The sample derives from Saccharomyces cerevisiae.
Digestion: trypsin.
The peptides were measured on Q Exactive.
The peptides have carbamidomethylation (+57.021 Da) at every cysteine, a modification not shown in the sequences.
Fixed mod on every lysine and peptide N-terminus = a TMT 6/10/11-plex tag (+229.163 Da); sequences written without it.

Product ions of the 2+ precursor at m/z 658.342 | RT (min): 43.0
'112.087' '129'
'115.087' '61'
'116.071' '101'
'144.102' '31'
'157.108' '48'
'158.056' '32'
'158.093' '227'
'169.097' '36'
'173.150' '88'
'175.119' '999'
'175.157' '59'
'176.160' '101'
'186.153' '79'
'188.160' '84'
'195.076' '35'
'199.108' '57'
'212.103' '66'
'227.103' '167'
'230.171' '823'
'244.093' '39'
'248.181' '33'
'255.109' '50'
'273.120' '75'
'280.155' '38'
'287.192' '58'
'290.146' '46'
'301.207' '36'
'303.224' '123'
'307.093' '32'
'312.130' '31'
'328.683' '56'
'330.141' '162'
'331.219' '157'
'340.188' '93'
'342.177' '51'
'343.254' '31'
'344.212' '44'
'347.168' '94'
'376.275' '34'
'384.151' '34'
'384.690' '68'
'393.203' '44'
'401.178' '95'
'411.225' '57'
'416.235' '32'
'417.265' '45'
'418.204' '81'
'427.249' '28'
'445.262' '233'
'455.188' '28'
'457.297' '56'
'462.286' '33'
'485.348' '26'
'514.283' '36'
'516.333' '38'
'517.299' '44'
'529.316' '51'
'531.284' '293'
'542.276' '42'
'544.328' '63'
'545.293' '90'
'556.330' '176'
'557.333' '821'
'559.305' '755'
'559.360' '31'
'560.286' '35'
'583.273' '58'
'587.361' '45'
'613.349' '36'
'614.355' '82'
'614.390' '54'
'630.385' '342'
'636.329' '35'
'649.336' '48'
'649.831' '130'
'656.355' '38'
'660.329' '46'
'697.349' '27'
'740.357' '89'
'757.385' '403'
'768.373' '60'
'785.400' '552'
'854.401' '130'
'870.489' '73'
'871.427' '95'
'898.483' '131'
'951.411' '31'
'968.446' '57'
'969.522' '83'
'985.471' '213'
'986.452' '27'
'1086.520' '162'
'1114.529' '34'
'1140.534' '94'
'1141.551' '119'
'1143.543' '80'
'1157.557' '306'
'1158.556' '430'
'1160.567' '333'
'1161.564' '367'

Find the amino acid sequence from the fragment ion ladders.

The precursor is at m/z 658.342, its charge is 2+, and its neutral mass is 1314.669 Da.

From a start of water plus a proton (19.018), the y ions read from the C-terminal end:
y1 175.119: +156.101 = R
y2 290.146: +115.027 = D
y3 347.168: +57.022 = G
y4 418.204: +71.036 = A
y5 531.284: +113.080 = L/I
y6 660.329: +129.045 = E
y7 757.385: +97.056 = P
y8 871.427: +114.042 = N
y9 985.471: +114.044 = N
How far from the last y ion to MH+? 330.21 = T with the terminal +229.16

Here is the b series, read from the N-terminus and starting from a proton (1.007):
b1 331.219: +330.212 = T with the terminal +229.16
b2 445.262: +114.043 = N
b3 559.305: +114.043 = N
b4 656.355: +97.050 = P
b5 785.400: +129.045 = E
b6 898.483: +113.083 = L/I
b7 969.522: +71.039 = A
From: last b ion; to: whole peptide (MH+ - H2O); difference: 328.14 = a stretch that the mass alone does not identify

This spectrum was matched to TNNPELAGDR, which has a computed mass of 1314.673 Da. These steps cannot tell L from I.

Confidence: 99%
Interpreted peaks: 112.087 is R-NH3 immonium, 157.108 is y(1)-H2O, 158.093 is y(1)-NH3, 175.119 is y(1), 199.108 is internal PE-CO, 212.103 is internal NP, 227.103 is internal PE, 230.171 is whole tag, 244.093 is internal AGD, 273.120 is y(2)-NH3, 290.146 is y(2), 303.224 is a(1), 330.141 is y(3)-NH3, 331.219 is b(1), 340.188 is internal PEL, 347.168 is y(3), 401.178 is y(4)-NH3, 411.225 is internal PELA, 417.265 is a(2), 418.204 is y(4), 427.249 is b(2)-H2O, 445.262 is b(2), 455.188 is internal NNPE, 531.284 is y(5), 542.276 is b(3)-NH3, 559.305 is b(3), 583.273 is internal PELAGD, 649.336 is p-H2O++, 649.831 is p-NH3++, 656.355 is b(4), 660.329 is y(6), 740.357 is y(7)-NH3, 757.385 is y(7), 768.373 is b(5)-NH3, 785.400 is b(5), 854.401 is y(8)-NH3, 870.489 is a(6), 871.427 is y(8), 898.483 is b(6), 968.446 is y(9)-NH3, 969.522 is b(7), 985.471 is y(9)